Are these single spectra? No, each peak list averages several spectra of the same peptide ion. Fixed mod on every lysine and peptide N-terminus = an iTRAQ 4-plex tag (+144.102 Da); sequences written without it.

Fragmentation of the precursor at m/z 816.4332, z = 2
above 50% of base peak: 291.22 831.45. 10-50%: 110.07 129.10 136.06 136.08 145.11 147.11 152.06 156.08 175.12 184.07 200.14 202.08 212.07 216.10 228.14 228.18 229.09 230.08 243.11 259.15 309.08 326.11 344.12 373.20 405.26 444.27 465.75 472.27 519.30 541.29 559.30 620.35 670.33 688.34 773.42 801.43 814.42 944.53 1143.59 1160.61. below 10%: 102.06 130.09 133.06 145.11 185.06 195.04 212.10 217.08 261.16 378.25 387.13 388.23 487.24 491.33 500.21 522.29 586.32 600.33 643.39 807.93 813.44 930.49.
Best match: NNVSELPNTNNK
Est. probability: 0.99
Mods: only the fixed ones | Elemental formula: C62[13C]6H114N20[15N]2O24 | Matched intensity: 59%
Peak identities: imm E at 102.06; cleaved tag at 145.11; PN internal at 212.10; NT internal at 216.10; SE internal at 217.08; NN internal at 229.09; b1 at 259.15; y1 at 291.22; b2 at 373.20; y2-NH3 at 388.23; y2 at 405.26; a3 at 444.27; b3 at 472.27; y3 at 519.30; b4-H2O at 541.29; b4 at 559.30; y4 at 620.35; b5-H2O at 670.33; b5 at 688.34; a6 at 773.42; b6 at 801.43; precursor-NH3++ at 807.93; y6-H2O at 813.44; y6-NH3 at 814.42; y6 at 831.45; y7 at 944.53; y9-NH3 at 1143.59; y9 at 1160.61

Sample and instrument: The sample is from Plasmodium falciparum. Fragmented using HCD.